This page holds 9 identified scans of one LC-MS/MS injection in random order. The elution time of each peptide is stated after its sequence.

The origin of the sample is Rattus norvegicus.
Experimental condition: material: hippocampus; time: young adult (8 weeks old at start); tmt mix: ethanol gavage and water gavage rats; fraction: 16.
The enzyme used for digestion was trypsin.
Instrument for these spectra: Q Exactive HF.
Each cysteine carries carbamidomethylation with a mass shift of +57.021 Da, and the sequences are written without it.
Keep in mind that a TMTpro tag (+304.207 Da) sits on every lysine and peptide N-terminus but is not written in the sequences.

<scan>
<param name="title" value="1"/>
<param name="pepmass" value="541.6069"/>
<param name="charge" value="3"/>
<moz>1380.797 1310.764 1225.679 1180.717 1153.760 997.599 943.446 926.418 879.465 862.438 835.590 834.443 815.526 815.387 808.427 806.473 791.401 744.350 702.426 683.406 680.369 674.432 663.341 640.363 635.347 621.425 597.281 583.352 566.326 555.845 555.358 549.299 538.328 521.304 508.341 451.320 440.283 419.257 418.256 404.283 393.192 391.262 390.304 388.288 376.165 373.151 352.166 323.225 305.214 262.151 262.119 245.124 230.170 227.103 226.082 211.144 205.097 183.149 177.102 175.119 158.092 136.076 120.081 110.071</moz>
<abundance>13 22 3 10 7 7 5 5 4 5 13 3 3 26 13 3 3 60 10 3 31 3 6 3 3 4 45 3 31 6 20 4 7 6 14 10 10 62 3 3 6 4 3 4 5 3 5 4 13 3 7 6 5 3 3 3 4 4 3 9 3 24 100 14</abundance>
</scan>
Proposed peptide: NFNQAFGFMSR
Confidence: 99%
Next best: none
Interpreted peaks:
- y1, 175.12
- y2, 262.15
- y3, 393.19
- y5, 597.28
- y6, 744.35
- y7, 815.39
- y8, 943.45
- b1, 419.26
- b2, 566.33
- b3, 680.37
- b4, 808.43
- b5, 879.47
- y1-17, 158.09
- y2-17, 245.12
- y3-17, 376.17
- y4-17^2, 262.12
- y8-17, 926.42
- b2-17, 549.30
- b3-17, 663.34
- b4-17, 791.40
- b5-17, 862.44
- a1, 391.26
- a2, 538.33
- int. FG-28, 177.10
- int. FG, 205.10
- int. FGF, 352.17
- imm(F), 120.08
- whole tag, 305.21
Retention time: 75.7 min

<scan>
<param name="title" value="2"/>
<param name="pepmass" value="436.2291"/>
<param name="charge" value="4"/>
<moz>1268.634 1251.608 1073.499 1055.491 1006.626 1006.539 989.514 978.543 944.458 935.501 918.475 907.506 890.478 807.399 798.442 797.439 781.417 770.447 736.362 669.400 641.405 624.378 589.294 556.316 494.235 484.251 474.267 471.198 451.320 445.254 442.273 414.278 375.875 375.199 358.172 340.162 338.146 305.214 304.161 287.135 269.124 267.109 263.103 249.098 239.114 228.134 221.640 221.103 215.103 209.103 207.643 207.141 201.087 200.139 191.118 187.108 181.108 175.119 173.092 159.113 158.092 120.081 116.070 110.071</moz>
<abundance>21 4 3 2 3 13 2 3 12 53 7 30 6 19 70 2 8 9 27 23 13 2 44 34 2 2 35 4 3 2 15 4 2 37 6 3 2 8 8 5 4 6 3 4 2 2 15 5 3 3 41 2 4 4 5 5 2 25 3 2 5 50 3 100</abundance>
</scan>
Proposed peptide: HNLEHAFDVAER
Confidence: 99%
Next best: none
Interpreted peaks:
- y1, 175.12
- y2, 304.16
- y3, 375.20
- y4, 474.27
- y5, 589.29
- y6, 736.36
- y7, 807.40
- y8, 944.46
- y9, 1073.50
- b1, 442.27
- b1^2, 221.64
- b2, 556.32
- b3, 669.40
- b4, 798.44
- b5, 935.50
- b6, 1006.54
- b8, 1268.63
- y1-17, 158.09
- y2-17, 287.14
- y3-17, 358.17
- y9-18, 1055.49
- b4-17, 781.42
- b5-17, 918.48
- b6-17, 989.51
- b8-17, 1251.61
- a1, 414.28
- a3, 641.41
- a4, 770.45
- a5, 907.51
- a6, 978.54
- int. AE-28, 173.09
- int. HA-28, 181.11
- int. DV-28, 187.11
- int. NL-28, 200.14
- int. AE, 201.09
- int. HA, 209.10
- int. DV, 215.10
- int. NL, 228.13
- int. EH-28, 239.11
- int. EH-18, 249.10
- int. FD, 263.10
- int. EH, 267.11
- int. EHA, 338.15
- int. HAFD, 471.20
- int. NLEH, 494.24
- imm(H), 110.07
- imm(F), 120.08
- whole tag, 305.21
Retention time: 37.2 min

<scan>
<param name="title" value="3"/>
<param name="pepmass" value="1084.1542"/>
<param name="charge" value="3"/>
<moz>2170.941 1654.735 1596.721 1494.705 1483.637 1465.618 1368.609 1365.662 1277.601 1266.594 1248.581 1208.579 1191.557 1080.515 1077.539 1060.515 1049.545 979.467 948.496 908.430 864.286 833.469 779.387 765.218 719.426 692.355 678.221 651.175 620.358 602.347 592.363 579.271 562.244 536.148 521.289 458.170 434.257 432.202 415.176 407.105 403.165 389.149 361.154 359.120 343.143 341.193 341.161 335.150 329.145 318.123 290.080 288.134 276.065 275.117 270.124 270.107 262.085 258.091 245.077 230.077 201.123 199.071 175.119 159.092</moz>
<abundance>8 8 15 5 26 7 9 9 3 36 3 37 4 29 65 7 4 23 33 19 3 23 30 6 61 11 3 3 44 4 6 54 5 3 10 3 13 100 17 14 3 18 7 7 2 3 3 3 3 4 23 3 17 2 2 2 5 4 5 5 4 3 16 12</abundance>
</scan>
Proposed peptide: ESVVNDEMCDICEVWTAESLFPCR
Confidence: 99%
Next best: none
Interpreted peaks:
- y1, 175.12
- y2, 335.15
- y3, 432.20
- y4, 579.27
- y5, 692.36
- y6, 779.39
- y7, 908.43
- y8, 979.47
- y9, 1080.52
- y10, 1266.59
- y11, 1365.66
- y12, 1494.71
- y13, 1654.74
- b1, 434.26
- b2, 521.29
- b3, 620.36
- b4, 719.43
- b5, 833.47
- b6, 948.50
- b7, 1077.54
- b8, 1208.58
- b9, 1368.61
- b10, 1483.64
- b11, 1596.72
- b15, 2170.94
- y2-17, 318.12
- y3-17, 415.18
- y4-17, 562.24
- y10-18, 1248.58
- b3-18, 602.35
- b7-17, 1060.52
- b8-17, 1191.56
- b10-18, 1465.62
- a3, 592.36
- a7, 1049.55
- int. SL, 201.12
- int. ND, 230.08
- int. DE, 245.08
- int. PC, 258.09
- int. CE-28, 262.09
- int. WT-18, 270.12
- int. CD, 276.07
- int. WT, 288.13
- int. CE, 290.08
- int. VND, 329.15
- int. NDE, 359.12
- int. CDI, 389.15
- int. ICE, 403.17
- int. MCD, 407.11
- int. DEMC, 536.15
- imm(W), 159.09
Retention time: 100.5 min

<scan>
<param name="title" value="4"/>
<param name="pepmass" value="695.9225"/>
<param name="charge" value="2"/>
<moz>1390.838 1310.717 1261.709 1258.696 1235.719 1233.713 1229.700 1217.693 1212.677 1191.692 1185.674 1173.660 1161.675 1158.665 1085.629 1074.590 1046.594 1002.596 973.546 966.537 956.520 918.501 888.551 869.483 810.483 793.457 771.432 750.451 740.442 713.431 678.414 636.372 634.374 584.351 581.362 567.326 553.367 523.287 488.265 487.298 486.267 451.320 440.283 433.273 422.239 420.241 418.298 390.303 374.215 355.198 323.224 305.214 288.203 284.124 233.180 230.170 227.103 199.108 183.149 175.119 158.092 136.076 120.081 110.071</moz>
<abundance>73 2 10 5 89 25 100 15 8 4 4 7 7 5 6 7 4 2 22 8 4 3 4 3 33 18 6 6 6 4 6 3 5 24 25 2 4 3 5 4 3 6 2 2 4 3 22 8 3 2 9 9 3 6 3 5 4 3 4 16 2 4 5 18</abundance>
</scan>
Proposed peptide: LYPPLNTIR
Confidence: 99%
Next best: none
Interpreted peaks:
- y1, 175.12
- y2, 288.20
- y6, 713.43
- y7, 810.48
- y8, 973.55
- b1, 418.30
- b2, 581.36
- b3, 678.41
- b5, 888.55
- b6, 1002.60
- y1-17, 158.09
- y4-17, 486.27
- y7-17, 793.46
- y8-17, 956.52
- b7-18, 1085.63
- a1, 390.30
- a2, 553.37
- precursor, 1390.84
- int. PPLN, 422.24
- int. PPLNT, 523.29
- int. PPLNTI, 636.37
- imm(Y), 136.08
- whole tag, 305.21
Retention time: 70.7 min

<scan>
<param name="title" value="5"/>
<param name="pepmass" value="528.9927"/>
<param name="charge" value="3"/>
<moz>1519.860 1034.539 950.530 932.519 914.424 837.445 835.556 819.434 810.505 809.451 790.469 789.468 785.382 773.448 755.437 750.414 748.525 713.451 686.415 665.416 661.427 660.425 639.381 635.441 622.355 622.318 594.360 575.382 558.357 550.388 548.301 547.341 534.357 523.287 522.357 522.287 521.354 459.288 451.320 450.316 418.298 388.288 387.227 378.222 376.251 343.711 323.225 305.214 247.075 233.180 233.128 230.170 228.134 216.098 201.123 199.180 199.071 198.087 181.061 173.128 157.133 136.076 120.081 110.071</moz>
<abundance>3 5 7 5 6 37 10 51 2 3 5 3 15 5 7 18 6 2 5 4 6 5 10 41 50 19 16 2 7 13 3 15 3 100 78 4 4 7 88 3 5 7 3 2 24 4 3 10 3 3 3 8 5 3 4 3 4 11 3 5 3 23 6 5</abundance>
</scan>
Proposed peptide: AM[Oxidation]VQSLLAK
Confidence: 99%
Next best: none
Interpreted peaks:
- y1, 451.32
- y2, 522.36
- y3, 635.44
- y4, 748.53
- y5, 835.56
- b1, 376.25
- b2, 523.29
- b3, 622.36
- b4, 750.41
- b5, 837.45
- b6, 950.53
- b2-64, 459.29
- b3-64, 558.36
- b4-64, 686.42
- b5-64, 773.45
- b5-18, 819.43
- b6-18, 932.52
- a3, 594.36
- a5, 809.45
- int. SL-28, 173.13
- int. QS-18, 198.09
- int. SL, 201.12
- int. QS, 216.10
- int. VQ, 228.13
- whole tag, 305.21
Retention time: 65.4 min

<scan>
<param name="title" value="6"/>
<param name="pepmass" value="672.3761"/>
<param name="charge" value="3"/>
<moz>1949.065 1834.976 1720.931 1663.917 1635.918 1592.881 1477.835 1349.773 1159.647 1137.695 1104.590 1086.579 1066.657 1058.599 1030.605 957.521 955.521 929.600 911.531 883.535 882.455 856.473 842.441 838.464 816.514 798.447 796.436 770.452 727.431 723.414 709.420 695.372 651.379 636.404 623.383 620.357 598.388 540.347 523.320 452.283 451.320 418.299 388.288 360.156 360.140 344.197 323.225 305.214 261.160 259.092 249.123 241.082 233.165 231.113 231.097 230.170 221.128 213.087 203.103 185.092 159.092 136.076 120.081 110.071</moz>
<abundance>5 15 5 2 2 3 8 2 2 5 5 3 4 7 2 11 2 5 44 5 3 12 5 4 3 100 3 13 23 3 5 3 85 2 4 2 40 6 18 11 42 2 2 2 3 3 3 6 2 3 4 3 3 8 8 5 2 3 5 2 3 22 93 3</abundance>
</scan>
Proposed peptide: FAQFLFTEEFK
Confidence: 99%
Next best: none
Interpreted peaks:
- y1, 451.32
- y2, 598.39
- y3, 727.43
- y4, 856.47
- y5, 957.52
- y6, 1104.59
- b1, 452.28
- b2, 523.32
- b3, 651.38
- b4, 798.45
- b5, 911.53
- b6, 1058.60
- b7, 1159.65
- y3-18, 709.42
- y4-18, 838.46
- y6-18, 1086.58
- a3, 623.38
- a4, 770.45
- a5, 883.54
- a6, 1030.61
- int. TE-28, 203.10
- int. TE-18, 213.09
- int. FT-28, 221.13
- int. TE, 231.10
- int. FT-18, 231.11
- int. FL-28, 233.17
- int. EE-18, 241.08
- int. FT, 249.12
- int. EE, 259.09
- int. FL, 261.16
- int. TEE, 360.14
- imm(F), 120.08
- whole tag, 305.21
Retention time: 98.2 min

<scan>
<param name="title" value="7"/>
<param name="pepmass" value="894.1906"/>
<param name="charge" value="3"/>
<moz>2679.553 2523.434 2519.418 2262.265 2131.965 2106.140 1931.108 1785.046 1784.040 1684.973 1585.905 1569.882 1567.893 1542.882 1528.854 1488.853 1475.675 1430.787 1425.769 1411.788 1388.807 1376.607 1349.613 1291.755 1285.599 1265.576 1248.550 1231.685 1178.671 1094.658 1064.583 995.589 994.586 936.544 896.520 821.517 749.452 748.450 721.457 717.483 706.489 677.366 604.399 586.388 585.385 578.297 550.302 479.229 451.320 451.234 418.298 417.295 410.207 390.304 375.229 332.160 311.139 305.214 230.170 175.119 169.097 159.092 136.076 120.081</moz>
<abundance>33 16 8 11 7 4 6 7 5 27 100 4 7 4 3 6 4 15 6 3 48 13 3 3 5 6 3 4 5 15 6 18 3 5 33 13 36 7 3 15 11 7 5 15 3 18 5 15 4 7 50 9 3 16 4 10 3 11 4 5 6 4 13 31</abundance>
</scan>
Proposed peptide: LPAYFVVPTPLLEDDVKR
Confidence: 99%
Next best: none
Interpreted peaks:
- y1, 175.12
- y3, 706.49
- y4, 821.52
- y5, 936.54
- y7, 1178.67
- y8, 1291.76
- y9, 1388.81
- y13, 1785.05
- b1, 418.30
- b3, 586.39
- b4, 749.45
- b5, 896.52
- b6, 995.59
- b7, 1094.66
- y11-17, 1569.88
- a1, 390.30
- a4, 721.46
- int. PA, 169.10
- int. YF, 311.14
- int. PAY, 332.16
- int. YFV, 410.21
- int. PAYF, 479.23
- int. PAYFV, 578.30
- int. PAYFVV, 677.37
- imm(F), 120.08
- imm(Y), 136.08
- whole tag, 305.21
Retention time: 94.5 min

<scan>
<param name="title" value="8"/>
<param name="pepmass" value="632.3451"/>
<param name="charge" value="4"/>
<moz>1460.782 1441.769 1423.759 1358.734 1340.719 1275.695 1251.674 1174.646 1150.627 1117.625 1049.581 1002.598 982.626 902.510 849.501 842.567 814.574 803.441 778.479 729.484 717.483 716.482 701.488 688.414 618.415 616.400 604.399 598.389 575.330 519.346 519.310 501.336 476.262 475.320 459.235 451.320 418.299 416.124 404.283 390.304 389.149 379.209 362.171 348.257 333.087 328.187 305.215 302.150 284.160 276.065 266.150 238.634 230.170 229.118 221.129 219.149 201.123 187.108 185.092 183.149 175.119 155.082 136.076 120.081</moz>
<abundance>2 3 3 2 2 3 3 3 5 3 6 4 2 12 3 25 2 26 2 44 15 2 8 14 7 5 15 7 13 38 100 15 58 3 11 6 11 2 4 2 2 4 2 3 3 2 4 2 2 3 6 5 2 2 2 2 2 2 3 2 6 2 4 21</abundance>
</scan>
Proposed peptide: LTPILCDGTTTFVDLVPGFR
Confidence: 99%
Next best: none
Interpreted peaks:
- y1, 175.12
- y3, 379.21
- y4, 476.26
- y4^2, 238.63
- y5, 575.33
- y6, 688.41
- y7, 803.44
- y8, 902.51
- y9, 1049.58
- y10, 1150.63
- y11, 1251.67
- b1, 418.30
- b2, 519.35
- b3, 616.40
- b4, 729.48
- b5, 842.57
- b6, 1002.60
- b7, 1117.63
- b8, 1174.65
- b9, 1275.70
- y4-17, 459.24
- b2-18, 501.34
- b3-18, 598.39
- b10-18, 1358.73
- a1, 390.30
- a4, 701.49
- a5, 814.57
- int. PG, 155.08
- int. DL-28, 201.12
- int. DL, 229.12
- int. CD, 276.07
- int. PGF, 302.15
- int. VDL, 328.19
- int. CDG, 333.09
- int. FVD, 362.17
- int. LCD, 389.15
- imm(F), 120.08
- whole tag, 305.22
Retention time: 104.1 min

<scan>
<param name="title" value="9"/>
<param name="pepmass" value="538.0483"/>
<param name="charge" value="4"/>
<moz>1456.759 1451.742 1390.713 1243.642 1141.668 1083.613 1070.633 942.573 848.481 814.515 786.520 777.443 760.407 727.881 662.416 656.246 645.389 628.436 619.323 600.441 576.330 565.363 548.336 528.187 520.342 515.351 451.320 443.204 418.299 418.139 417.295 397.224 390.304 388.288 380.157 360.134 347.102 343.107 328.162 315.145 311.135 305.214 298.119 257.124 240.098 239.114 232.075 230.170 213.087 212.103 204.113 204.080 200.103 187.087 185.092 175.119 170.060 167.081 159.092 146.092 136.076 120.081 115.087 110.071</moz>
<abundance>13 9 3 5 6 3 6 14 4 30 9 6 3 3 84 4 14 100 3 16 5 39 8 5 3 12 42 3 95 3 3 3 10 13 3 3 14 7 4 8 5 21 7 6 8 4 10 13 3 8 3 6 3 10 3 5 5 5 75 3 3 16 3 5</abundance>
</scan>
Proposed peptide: LPLWQQACADPNK
Confidence: 99%
Next best: none
Interpreted peaks:
- y1, 451.32
- y2, 565.36
- y3, 662.42
- y4, 777.44
- y5, 848.48
- b1, 418.30
- b2, 515.35
- b3, 628.44
- b4, 814.52
- b5, 942.57
- b6, 1070.63
- b7, 1141.67
- y2-17, 548.34
- y3-17, 645.39
- a1, 390.30
- a3, 600.44
- a4, 786.52
- int. DP-28, 185.09
- int. QA, 200.10
- int. AC-28, 204.08
- int. PN, 212.10
- int. DP, 213.09
- int. AC, 232.08
- int. QQ, 257.12
- int. WQ, 315.15
- int. QQA, 328.16
- int. CAD, 347.10
- int. QAC, 360.13
- int. PLW, 397.22
- int. ACAD, 418.14
- int. WQQ, 443.20
- imm(W), 159.09
- whole tag, 305.21
Retention time: 76.0 min